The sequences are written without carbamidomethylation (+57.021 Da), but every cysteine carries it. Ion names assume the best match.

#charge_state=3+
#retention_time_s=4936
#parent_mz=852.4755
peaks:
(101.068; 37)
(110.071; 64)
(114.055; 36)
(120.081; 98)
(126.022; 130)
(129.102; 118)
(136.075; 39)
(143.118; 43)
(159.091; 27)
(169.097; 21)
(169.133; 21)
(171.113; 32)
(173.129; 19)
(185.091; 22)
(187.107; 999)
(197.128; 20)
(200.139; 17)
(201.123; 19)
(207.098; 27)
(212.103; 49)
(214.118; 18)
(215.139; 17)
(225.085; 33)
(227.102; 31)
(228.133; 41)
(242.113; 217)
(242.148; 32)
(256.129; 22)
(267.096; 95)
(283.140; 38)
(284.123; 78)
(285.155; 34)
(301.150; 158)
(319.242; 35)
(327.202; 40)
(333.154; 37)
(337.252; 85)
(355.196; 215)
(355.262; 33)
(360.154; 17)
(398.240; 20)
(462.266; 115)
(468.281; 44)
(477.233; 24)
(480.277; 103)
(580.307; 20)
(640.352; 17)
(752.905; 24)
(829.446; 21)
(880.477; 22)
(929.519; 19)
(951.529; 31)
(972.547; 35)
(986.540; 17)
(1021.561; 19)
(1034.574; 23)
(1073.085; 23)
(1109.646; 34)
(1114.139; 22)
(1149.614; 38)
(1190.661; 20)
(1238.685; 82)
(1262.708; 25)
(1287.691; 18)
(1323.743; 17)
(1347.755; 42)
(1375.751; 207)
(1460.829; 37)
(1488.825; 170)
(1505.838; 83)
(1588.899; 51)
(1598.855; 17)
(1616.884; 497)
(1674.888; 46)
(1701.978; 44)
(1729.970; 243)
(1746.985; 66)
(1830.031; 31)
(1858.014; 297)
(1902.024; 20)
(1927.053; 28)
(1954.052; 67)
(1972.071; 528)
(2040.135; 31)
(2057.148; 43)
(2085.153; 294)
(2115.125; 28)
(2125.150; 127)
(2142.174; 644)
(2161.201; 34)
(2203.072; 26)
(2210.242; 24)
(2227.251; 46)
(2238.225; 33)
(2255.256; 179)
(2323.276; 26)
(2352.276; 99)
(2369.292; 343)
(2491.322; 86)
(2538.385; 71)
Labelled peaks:
m/z 187.107: y2
m/z 301.150: y3
m/z 114.055: b1
m/z 242.113: b2
m/z 355.196: b3
m/z 468.281: b4
m/z 1109.646: b9
m/z 1238.685: b10
m/z 1375.751: b11
m/z 1488.825: b12
m/z 1616.884: b13
m/z 1729.970: b14
m/z 1858.014: b15
m/z 929.519: b15++
m/z 1972.071: b16
m/z 986.540: b16++
m/z 2085.153: b17
m/z 2142.174: b18
m/z 2255.256: b19
m/z 2369.292: b20
m/z 169.097: y2-H2O
m/z 283.140: y3-H2O
m/z 284.123: y3-NH3
m/z 225.085: b2-NH3
m/z 1954.052: b16-H2O
m/z 1034.574: b17-NH3++
m/z 2125.150: b18-NH3
m/z 2238.225: b19-NH3
m/z 2352.276: b20-NH3
m/z 214.118: a2
m/z 327.202: a3
m/z 1347.755: a11
m/z 1460.829: a12
m/z 1588.899: a13
m/z 1701.978: a14
m/z 1830.031: a15
m/z 2057.148: a17
m/z 2227.251: a19
m/z 143.118: LG-CO internal
m/z 171.113: LG internal
m/z 200.139: NL-CO internal
m/z 212.103: NP internal
m/z 228.133: NL internal
m/z 242.148: QI internal
m/z 285.155: NLG internal
m/z 398.240: NLGI internal
m/z 110.071: H immonium
m/z 120.081: F immonium
Proposed peptide: (+42.01)-AQILPIRFQEHLQLQNLGINPA (high)
Modified residues: acetylation on the N-terminus
Chemical formula: C116H187N33O32
Theoretical neutral mass: 2554.4020 Da
Cleavages seen: 16 of 21
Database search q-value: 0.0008
Measured neutral mass: 2554.405 Da

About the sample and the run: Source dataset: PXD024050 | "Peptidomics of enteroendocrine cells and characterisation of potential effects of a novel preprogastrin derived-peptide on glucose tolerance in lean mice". Source species: Mus musculus. Which protease was used? None; the peptides were measured undigested. Note that the instrument was Q Exactive.